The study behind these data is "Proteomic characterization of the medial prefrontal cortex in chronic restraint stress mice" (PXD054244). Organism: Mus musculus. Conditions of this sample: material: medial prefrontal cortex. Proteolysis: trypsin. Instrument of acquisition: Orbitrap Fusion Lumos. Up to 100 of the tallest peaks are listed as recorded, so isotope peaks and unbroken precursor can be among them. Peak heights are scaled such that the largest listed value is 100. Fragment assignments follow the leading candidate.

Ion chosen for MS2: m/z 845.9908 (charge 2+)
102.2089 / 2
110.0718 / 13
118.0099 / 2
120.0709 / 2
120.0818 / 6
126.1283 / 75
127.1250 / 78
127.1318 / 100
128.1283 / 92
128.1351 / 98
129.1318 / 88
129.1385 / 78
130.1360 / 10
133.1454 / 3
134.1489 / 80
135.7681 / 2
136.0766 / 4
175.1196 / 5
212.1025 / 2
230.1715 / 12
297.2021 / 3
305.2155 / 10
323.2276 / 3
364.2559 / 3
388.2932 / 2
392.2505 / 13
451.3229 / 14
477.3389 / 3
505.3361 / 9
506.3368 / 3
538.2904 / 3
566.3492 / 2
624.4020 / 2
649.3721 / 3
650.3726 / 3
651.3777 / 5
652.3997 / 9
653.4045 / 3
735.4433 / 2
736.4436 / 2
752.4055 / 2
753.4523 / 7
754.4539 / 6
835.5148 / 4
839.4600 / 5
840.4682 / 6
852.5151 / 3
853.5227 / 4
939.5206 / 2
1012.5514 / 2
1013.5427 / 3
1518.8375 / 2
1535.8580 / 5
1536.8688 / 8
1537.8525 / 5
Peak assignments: 451.3229 = y1, 566.3492 = y2, 839.4600 = y4, 392.2505 = b1, 505.3361 = b2, 652.3997 = b3, 753.4523 = b4, 852.5151 = b5, 1012.5514 = b6, 735.4433 = b4-H2O, 364.2559 = a1, 477.3389 = a2, 624.4020 = a3, 120.0818 = F immonium, 305.2155 = intact tag, 126.1283 = tag reporter, 127.1250 = tag reporter, 127.1318 = tag reporter, 128.1283 = tag reporter, 128.1351 = tag reporter, 129.1318 = tag reporter, 129.1385 = tag reporter, 130.1360 = tag reporter, 133.1454 = tag reporter, 134.1489 = tag reporter, 506.3368 = b2 iso1, 653.4045 = b3 iso1, 736.4436 = b4-H2O iso1, 754.4539 = b4 iso1
Hits:
#1 (tmtpro)-SIFTVC(cam)LDK(tmtpro)	high
Mods: a TMTpro tag on the N-terminus, carbamidomethylation on C6 and a TMTpro tag on K9 | Precursor error: +2.9 ppm | Intensity explained: 88% | Source protein: Carnitine O-acetyltransferase (Crat, P47934) | Residues: 282-290 | Taxon: Mus musculus